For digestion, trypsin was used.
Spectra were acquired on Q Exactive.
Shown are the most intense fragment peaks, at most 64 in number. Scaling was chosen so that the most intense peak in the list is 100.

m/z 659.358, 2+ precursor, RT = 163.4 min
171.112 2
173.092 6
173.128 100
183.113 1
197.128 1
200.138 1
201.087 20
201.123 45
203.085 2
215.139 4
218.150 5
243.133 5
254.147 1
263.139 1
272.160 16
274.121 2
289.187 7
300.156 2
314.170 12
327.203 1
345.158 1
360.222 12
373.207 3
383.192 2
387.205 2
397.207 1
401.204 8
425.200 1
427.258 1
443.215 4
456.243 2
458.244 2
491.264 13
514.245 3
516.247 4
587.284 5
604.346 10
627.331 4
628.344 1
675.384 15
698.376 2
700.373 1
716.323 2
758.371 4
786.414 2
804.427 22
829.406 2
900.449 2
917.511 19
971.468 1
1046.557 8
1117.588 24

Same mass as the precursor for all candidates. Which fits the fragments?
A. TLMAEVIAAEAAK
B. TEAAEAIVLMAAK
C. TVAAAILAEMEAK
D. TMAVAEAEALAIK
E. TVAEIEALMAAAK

Final answer: E, TVAEIEALMAAAK.

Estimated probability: 99%
Explained peaks:
171.112 int. VA
173.092 int. AE-28
173.128 a2
183.113 b2-18
200.138 y2-18
201.087 int. AE
201.123 b2
203.085 int. MA
215.139 int. EI-28
218.150 y2
243.133 int. EI
254.147 b3-18
272.160 b3
274.121 int. MAA
289.187 y3
300.156 int. VAE
314.170 int. AEI
345.158 int. MAAA
360.222 y4
373.207 a4
383.192 b4-18
387.205 int. ALMA
401.204 b4
427.258 int. IEAL
443.215 int. AEIE
491.264 y5
604.346 y6
675.384 y7
786.414 y8-18
804.427 y8
917.511 y9
1046.557 y10
1117.588 y11